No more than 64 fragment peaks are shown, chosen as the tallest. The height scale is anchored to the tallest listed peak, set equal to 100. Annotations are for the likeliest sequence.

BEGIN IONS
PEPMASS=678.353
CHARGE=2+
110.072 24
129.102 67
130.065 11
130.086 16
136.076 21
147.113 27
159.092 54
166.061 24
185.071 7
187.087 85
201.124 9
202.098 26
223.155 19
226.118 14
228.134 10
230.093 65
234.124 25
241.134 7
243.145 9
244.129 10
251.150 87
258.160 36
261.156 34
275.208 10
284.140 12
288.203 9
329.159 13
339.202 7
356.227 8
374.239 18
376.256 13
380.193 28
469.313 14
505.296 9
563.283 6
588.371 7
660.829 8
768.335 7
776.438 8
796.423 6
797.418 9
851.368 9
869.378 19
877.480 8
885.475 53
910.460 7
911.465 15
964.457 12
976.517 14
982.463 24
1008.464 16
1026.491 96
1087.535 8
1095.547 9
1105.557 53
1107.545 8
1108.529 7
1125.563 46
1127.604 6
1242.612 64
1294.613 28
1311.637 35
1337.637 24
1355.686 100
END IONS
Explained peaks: 147.113 y1 +K; 261.156 y2 +N; 374.239 y3 +L; 588.371 y5 +TI; 976.517 y8 +C(+57.02)LD; 1105.557 y9 +E; 1242.612 y10 +H; 251.150 b2 +LH; 380.193 b3 +E; 768.335 b6 +C(+57.02)LD; 869.378 b7 +T; 982.463 b8 +I; 1095.547 b9 +L; 129.102 y1-H2O; 130.086 y1-NH3; 243.145 y2-H2O; 244.129 y2-NH3; 356.227 y3-H2O; 469.313 y4-H2O; 1087.535 y9-H2O; 851.368 b7-H2O; 964.457 b8-H2O; 223.155 a2; 110.072 immonium H
Interpretation: LHEC(+57.02)LDTILNK
Posterior probability: 99%
Modifications: carbamidomethylation on C4
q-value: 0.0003
Source protein: AP-2 complex subunit alpha (NEMVEDRAFT_v1g236331, A7RH33)
Position in protein: 279-289
Species: Nematostella vectensis
Residues the ladder does not order: C4-D6

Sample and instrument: organism=Nematostella vectensis. The digesting enzyme was trypsin. Instrument | Q Exactive. Charge deconvolution was applied to those fragments whose charge was readable.